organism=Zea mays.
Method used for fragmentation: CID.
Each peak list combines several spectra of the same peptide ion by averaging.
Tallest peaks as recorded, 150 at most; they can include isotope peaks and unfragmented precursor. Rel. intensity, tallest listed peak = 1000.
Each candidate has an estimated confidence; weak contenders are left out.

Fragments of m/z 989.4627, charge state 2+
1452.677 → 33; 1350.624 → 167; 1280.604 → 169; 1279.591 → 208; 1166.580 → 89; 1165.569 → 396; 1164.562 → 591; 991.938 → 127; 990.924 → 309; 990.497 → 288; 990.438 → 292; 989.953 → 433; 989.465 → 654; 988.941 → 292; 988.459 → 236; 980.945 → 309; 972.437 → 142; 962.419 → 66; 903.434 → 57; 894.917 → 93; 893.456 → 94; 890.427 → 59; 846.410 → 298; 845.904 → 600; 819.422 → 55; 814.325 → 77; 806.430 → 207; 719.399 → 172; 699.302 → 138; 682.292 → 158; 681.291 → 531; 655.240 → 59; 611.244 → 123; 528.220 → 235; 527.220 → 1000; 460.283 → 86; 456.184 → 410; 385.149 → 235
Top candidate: [Acetyl]-MNPAATADPSSSSTSAATLR [very strong]
Formula: C79H132N24O33S
Calculated mass: 1976.9109 Da
Explained intensity: 66%
Bond coverage: 11 of 19
Peaks accounted for:
mz,ion
460.283,y4
719.399,y7
806.430,y8
893.456,y9
1164.562,y12
1279.591,y13
1350.624,y14
845.904,y18^2
385.149,b3
456.184,b4
527.220,b5
699.302,b7
814.325,b8
611.244,b6-NH3
681.291,b7-H2O
980.945,parent-NH3^2
528.220,b5 13C
682.292,b7-H2O 13C
846.410,y18^2 13C
1165.569,y12 13C
1166.580,y12 13C2
1280.604,y13 13C